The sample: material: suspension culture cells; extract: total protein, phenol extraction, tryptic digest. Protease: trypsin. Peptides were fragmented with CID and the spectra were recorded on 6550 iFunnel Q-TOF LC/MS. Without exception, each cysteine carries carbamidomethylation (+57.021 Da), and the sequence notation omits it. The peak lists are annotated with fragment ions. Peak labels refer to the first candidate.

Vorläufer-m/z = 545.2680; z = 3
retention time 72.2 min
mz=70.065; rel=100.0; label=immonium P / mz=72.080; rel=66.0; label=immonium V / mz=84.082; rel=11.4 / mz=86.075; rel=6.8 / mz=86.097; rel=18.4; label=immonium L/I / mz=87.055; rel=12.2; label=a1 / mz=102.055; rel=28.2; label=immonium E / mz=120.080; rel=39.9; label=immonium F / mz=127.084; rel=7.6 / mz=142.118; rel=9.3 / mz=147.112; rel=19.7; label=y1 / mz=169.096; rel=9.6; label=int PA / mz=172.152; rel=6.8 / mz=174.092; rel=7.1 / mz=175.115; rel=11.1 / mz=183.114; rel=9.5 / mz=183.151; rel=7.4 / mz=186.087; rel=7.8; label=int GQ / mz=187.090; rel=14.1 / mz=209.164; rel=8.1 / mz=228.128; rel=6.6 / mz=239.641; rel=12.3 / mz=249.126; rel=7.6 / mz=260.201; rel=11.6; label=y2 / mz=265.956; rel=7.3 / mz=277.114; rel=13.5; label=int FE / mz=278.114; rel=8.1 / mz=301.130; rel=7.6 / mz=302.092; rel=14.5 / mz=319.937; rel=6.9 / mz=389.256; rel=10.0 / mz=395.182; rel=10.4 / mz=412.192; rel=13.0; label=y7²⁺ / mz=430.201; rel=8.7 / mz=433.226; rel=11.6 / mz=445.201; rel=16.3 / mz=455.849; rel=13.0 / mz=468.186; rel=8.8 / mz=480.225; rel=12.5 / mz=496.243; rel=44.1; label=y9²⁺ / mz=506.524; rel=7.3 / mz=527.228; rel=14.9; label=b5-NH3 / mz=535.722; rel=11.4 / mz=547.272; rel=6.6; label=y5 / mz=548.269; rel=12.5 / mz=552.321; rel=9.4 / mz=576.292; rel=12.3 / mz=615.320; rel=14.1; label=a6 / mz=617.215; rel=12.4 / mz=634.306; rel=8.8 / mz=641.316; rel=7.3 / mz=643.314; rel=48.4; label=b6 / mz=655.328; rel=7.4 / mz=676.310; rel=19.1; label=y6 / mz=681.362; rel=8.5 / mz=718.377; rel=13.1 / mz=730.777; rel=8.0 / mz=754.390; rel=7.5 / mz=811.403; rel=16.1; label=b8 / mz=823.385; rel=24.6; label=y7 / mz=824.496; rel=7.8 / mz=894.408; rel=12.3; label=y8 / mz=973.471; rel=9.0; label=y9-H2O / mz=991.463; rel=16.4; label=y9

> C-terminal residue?
It is lysine (K).

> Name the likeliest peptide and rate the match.
NPFGQVPAFEDGDLK
How sure: 99%
Other candidates: -

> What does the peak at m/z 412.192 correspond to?
Ion y7²⁺ is the peak at m/z 412.192: the last 7 residues (FEDGDLK), charge 2+.

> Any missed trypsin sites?
None present.

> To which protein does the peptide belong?
glutathione transferase (L484_009075, W9QWQ9, Morus notabilis), residues 50 to 64.

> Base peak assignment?
Peak at m/z 70.065, assigned immonium P: the immonium ion of proline.